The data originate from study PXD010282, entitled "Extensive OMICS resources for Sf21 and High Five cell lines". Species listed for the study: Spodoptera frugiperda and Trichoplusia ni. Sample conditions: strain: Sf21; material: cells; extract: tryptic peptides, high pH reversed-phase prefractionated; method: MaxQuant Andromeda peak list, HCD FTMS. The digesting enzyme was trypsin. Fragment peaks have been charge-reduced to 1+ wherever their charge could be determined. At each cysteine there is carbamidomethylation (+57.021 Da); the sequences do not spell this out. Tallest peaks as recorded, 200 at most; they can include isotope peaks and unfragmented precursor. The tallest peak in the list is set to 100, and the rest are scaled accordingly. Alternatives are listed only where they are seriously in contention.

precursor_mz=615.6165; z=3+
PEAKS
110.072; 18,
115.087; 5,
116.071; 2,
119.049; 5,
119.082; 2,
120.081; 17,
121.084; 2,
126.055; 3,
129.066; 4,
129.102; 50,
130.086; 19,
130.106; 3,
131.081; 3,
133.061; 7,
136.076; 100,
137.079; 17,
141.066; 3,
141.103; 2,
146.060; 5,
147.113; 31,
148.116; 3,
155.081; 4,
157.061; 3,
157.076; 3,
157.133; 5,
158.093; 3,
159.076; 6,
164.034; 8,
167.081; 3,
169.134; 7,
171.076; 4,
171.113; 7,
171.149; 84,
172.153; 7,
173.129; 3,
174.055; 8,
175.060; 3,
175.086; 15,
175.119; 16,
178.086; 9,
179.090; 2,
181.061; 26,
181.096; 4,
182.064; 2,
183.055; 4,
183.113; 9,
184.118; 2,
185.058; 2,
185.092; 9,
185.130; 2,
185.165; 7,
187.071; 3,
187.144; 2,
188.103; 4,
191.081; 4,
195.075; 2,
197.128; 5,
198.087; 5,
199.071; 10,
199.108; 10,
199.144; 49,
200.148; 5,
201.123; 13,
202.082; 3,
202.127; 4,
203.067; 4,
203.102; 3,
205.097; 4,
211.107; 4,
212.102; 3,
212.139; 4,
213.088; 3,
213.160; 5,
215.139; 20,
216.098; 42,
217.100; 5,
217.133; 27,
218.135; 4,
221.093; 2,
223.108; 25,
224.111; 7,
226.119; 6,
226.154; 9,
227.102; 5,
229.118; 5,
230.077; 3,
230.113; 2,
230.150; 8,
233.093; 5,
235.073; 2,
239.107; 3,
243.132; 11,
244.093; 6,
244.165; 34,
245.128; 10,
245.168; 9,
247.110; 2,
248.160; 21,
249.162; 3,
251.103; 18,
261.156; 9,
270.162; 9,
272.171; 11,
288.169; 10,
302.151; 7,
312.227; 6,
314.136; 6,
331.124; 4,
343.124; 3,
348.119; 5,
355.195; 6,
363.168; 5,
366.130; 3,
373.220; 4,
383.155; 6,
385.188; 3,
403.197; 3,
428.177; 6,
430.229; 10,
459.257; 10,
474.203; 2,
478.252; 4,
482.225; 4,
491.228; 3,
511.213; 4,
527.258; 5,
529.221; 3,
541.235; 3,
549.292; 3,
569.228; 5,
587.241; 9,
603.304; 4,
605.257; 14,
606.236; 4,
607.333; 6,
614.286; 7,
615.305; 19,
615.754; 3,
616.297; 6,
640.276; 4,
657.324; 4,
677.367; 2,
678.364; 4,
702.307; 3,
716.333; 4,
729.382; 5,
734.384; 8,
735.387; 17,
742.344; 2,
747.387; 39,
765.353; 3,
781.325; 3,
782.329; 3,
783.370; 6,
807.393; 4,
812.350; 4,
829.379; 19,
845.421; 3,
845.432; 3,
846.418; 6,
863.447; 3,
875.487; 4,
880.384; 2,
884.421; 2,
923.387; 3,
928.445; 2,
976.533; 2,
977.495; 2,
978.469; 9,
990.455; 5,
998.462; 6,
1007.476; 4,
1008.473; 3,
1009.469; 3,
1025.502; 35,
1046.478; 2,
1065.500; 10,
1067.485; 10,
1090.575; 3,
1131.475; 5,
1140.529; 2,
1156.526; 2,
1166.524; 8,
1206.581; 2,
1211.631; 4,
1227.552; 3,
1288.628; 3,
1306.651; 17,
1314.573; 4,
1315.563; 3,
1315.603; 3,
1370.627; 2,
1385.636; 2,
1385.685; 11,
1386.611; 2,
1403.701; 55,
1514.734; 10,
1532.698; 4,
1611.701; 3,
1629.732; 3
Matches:
- SQPFGTSDPVSQSHENK (90%)
Mods: none
Monoisotopic mass: 1843.8337 Da
Intensity explained: 19%
Cleavages seen: 12 of 16
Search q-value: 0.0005
Organism: Spodoptera frugiperda
What each peak is:
147.113 y1 +K
261.156 y2 +N
131.081 y2 2+
527.258 y4 +HE
742.344 y6 +QS
829.379 y7 +S
928.445 y8 +V
1025.502 y9 +P
1140.529 y10 +D
1227.552 y11 +S
1385.636 y13 +GT
1532.698 y14 +F
216.098 b2 +SQ
129.102 y1-H2O
130.086 y1-NH3
363.168 y6-NH3 2+
812.350 y7-NH3
198.087 b2-H2O
199.071 b2-NH3
998.462 b10-H2O
188.103 a2
110.072 imm. H
120.081 imm. F
121.084 imm. F iso1
130.106 y1-H2O iso1
148.116 y1 iso1
217.100 b2 iso1